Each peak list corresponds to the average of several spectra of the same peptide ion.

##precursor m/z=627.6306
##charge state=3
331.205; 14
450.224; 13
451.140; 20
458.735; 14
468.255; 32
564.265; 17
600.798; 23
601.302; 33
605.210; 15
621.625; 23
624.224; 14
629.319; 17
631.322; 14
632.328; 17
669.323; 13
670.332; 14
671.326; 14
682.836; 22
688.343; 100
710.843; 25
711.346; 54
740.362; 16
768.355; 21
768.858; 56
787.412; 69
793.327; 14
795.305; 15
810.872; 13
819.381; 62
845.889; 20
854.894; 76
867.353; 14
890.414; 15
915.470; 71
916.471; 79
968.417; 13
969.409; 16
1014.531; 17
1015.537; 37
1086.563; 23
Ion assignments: y3 at 331.205 | y4 at 468.255 | y5 at 631.322 | y6 at 688.343 | y7 at 787.412 | y8 at 916.471 | y8++ at 458.735 | y9 at 1015.537 | y10 at 1086.563 | y11++ at 601.302 | y12++ at 682.836 | y13++ at 711.346 | y14++ at 768.858 | y15++ at 819.381 | y16++ at 854.894 | y17++ at 890.414 | b8 at 795.305 | y6-NH3 at 671.326 | y8-NH3++ at 450.224 | y15-NH3++ at 810.872 | y16-H2O++ at 845.889 | parent-H2O+++ at 621.625 | internal-DGYD at 451.140
Best candidate: TAATDGYDAVQ[+0.9840]VGYHGVR (almost certain, 99%)
Molecular formula: C81H121N23O29; Residues the ladder does not order: G16-R18

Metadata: Species sampled: Zea mays. MS2 fragmentation method: CID.